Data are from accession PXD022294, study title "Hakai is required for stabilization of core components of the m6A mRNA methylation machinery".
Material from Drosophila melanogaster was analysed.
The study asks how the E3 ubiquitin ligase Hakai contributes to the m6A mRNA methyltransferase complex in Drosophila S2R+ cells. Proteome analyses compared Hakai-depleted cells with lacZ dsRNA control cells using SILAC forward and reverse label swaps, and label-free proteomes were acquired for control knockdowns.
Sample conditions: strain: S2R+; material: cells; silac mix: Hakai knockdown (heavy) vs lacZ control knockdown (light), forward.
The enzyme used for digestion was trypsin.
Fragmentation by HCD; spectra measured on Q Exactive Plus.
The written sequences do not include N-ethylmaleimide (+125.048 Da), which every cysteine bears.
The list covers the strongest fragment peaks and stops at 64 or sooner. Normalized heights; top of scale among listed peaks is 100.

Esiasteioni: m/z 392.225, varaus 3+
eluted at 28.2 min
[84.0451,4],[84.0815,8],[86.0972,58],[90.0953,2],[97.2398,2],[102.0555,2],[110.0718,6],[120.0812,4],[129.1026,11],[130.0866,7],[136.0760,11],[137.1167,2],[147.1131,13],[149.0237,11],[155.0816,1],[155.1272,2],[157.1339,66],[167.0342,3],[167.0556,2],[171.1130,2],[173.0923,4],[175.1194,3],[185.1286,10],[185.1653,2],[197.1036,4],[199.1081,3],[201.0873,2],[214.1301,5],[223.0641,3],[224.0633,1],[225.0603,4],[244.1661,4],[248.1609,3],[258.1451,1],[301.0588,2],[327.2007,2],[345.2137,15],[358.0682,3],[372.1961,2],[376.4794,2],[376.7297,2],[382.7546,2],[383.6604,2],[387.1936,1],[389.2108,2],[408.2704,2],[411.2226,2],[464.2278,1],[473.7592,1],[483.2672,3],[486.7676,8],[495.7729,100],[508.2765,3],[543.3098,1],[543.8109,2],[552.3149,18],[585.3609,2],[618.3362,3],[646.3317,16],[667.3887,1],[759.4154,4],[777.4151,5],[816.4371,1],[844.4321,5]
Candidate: AIGRPATYPTK
Chance of being right: 99%
Formula: C53H87N15O15 | Bonds covered: 7 of 10 | Source protein: Eukaryotic translation initiation factor 5 (eIF5, Q9VXK6) | Residues: 46-56 | Species: Drosophila melanogaster | Measured neutral mass: 1173.653 Da | Order not fixed by the main ion series: G3-R4, P5-T7
Ion assignments:
84.0815: imm(K-NH3)
86.0972: imm(L/I)
129.1026: y1-H2O
130.0866: y1-NH3
136.0760: imm(Y)
147.1131: y1
155.0816: int AT-H2O
157.1339: a2
171.1130: int IG
173.0923: int AT
185.1286: b2
199.1081: int PT
214.1301: int GR
248.1609: y2
327.2007: y3-H2O
345.2137: y3
389.2108: y7^2
486.7676: y9-H2O^2
495.7729: y9^2
508.2765: y4
543.3098: y10-H2O^2
543.8109: y10-H2O^2+i
552.3149: y10^2
667.3887: b7
777.4151: y7